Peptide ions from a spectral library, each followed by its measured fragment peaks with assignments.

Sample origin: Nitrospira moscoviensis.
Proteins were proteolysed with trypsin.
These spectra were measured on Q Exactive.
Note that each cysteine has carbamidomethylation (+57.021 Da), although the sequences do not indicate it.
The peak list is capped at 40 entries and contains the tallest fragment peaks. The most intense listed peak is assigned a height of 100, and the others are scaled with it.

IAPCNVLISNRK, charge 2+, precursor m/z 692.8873
- m/z:105.933; h:27
- m/z:129.101; h:29; annotation:y1-H2O
- m/z:141.029; h:22
- m/z:157.133; h:33; annotation:a2
- m/z:167.083; h:21
- m/z:170.122; h:23
- m/z:185.128; h:40; annotation:b2
- m/z:209.044; h:31
- m/z:216.184; h:25
- m/z:221.902; h:29
- m/z:230.096; h:56; annotation:int PC-CO
- m/z:258.089; h:74; annotation:int PC
- m/z:319.466; h:28
- m/z:372.131; h:43; annotation:int PCN
- m/z:471.199; h:40; annotation:int PCNV
- m/z:504.285; h:44; annotation:y4
- m/z:521.481; h:26
- m/z:552.299; h:48; annotation:y9^2
- m/z:600.823; h:99; annotation:y10^2
- m/z:617.370; h:50; annotation:y5
- m/z:730.448; h:100; annotation:y6
- m/z:836.184; h:39
- m/z:943.562; h:46; annotation:y8
- m/z:1103.582; h:36; annotation:y9
- m/z:1200.627; h:31; annotation:y10
- m/z:1201.634; h:34; annotation:y10 iso1
- m/z:1252.115; h:29
- m/z:1402.916; h:33
Reliability: secure

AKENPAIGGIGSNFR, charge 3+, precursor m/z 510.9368
- m/z:110.071; h:12
- m/z:129.102; h:16
- m/z:133.043; h:16
- m/z:133.060; h:63
- m/z:141.101; h:7; annotation:int PA-CO
- m/z:143.117; h:16; annotation:int IG-CO
- m/z:169.096; h:9; annotation:int PA
- m/z:171.076; h:8
- m/z:171.112; h:8; annotation:int IG
- m/z:175.118; h:16; annotation:y1
- m/z:200.138; h:9; annotation:b2
- m/z:216.097; h:8
- m/z:217.081; h:12
- m/z:227.174; h:8
- m/z:234.107; h:24
- m/z:251.149; h:6
- m/z:262.084; h:8
- m/z:284.101; h:8
- m/z:285.119; h:16
- m/z:292.162; h:12
- m/z:301.128; h:51
- m/z:305.158; h:8; annotation:y2-NH3
- m/z:322.185; h:7; annotation:y2
- m/z:392.227; h:9
- m/z:414.211; h:48
- m/z:426.195; h:8; annotation:b4-NH3
- m/z:443.222; h:26; annotation:b4
- m/z:523.259; h:19; annotation:y4
- m/z:527.295; h:25
- m/z:540.276; h:6; annotation:b5
- m/z:563.256; h:8; annotation:y5-NH3
- m/z:580.280; h:100; annotation:y5
- m/z:594.284; h:7; annotation:b6-NH3
- m/z:611.311; h:24; annotation:b6
- m/z:626.362; h:18
- m/z:693.364; h:7; annotation:y6
- m/z:750.383; h:13; annotation:y7
- m/z:807.405; h:51; annotation:y8
- m/z:838.433; h:13; annotation:b9
- m/z:920.490; h:11; annotation:y9
Reliability: secure